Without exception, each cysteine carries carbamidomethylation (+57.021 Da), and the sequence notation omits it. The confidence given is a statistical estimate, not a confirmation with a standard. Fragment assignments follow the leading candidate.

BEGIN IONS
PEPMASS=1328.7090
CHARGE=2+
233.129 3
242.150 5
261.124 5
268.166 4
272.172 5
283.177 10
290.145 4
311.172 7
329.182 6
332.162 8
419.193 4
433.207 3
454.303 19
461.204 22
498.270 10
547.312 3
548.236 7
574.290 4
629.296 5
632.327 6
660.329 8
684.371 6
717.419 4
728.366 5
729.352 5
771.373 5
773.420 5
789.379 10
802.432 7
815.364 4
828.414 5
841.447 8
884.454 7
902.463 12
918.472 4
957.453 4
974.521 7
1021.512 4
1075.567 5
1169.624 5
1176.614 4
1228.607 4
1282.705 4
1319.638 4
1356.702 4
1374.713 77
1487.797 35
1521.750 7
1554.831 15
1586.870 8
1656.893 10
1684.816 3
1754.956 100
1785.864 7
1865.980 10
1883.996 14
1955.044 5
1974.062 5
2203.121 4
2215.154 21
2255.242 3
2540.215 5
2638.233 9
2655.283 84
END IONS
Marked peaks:
y5	547.312
y7 +AV	717.419
y10 +GAE	974.521
y11 +T	1075.567
y12 +T	1176.614
y14 +PT	1374.713
y15 +L	1487.797
y16 +V	1586.870
y18 +PA	1754.956
y19 +E	1883.996
y20 +A	1955.044
y22 +PY	2215.154
b3 +IGA	242.150
b8	773.420
b9 +E	902.463
b12 +PAV	1169.624
b13 +L	1282.705
y14-18	1356.702
y19-18	1865.980
b7-18	684.371
b9-18	884.454
int. PY-28	233.129
int. PY	261.124
int. PAV	268.166
int. GALS	329.182
int. PYA	332.162
int. SPYA	419.193
int. PYAE	461.204
int. PYAEPA	629.296
Peptide call: IGALSPYAEPAVLPTTTGAEAVESALK
Est. probability: 90%
Other possibilities: IGASLPYAEPAVLPTTTGAEAVESALK [5%]
These differ by one swap of neighbours.
PTMs: none
Theoretical neutral mass: 2655.4007 Da
Error: +1.0 ppm
Explained intensity: 57%
Bonds covered: 13 of 26
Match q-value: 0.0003
Organism: Streptomyces rimosus
Residues the ladder does not order: I1-A3, L4-S5, P6-Y7, P10-A11, P14-T15, G18-E20, A21-V22, E23-K27

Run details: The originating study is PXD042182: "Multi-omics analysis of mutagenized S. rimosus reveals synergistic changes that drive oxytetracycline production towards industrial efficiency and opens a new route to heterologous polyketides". Sample from Streptomyces rimosus subsp. rimosus. Recorded for this sample: material: cells. The proteins had been digested by trypsin. Instrument = Q Exactive HF. The peak lists were processed by MaxQuant, which moves fragments of known charge to their 1+ m/z.